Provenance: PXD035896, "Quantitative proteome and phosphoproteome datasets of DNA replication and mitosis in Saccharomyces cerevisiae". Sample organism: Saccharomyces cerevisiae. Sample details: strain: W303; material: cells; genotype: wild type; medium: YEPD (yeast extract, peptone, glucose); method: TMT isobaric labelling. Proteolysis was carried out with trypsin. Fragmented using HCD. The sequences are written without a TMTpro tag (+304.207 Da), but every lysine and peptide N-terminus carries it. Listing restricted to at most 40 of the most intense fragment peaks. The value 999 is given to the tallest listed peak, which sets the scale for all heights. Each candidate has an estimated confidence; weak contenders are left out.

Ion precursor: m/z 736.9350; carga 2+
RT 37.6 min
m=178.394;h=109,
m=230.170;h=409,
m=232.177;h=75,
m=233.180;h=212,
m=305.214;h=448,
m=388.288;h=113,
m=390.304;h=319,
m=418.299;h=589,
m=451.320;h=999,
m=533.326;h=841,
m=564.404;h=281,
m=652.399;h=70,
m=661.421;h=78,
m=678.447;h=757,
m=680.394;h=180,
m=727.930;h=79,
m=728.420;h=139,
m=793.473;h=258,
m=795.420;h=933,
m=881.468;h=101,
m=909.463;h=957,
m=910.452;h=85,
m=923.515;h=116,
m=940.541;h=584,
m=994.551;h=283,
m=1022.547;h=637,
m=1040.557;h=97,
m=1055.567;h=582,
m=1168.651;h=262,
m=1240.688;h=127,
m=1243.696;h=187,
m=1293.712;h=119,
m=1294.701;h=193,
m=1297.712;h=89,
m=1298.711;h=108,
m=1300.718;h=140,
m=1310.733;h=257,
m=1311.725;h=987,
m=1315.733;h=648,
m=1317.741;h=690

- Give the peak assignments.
  * 451.32 = y1
* 564.40 = y2
* 678.45 = y3
* 793.47 = y4
* 940.54 = y5
* 1055.57 = y6
* 418.30 = b1
* 533.33 = b2
* 680.39 = b3
* 795.42 = b4
* 909.46 = b5
* 1022.55 = b6
* 661.42 = y3-NH3
* 923.52 = y5-NH3
* 390.30 = a1
* 652.40 = a3
* 881.47 = a5
* 994.55 = a6
* 727.93 = precursor-H2O++
* 728.42 = precursor-NH3++
* 305.21 = whole tag

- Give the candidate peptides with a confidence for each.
  IDFDNIK (firm)

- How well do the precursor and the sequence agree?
  Compared with the calculated m/z (736.9339), the error amounts to +1.5 ppm.

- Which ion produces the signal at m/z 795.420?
  The peak at m/z 795.420 is the ion b4, which here means the first 4 residues (IDFD), charge 1+.

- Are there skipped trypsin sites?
  No.

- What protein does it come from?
  Single-stranded nucleic acid-binding protein (SBP1, P10080), residues 93 to 99.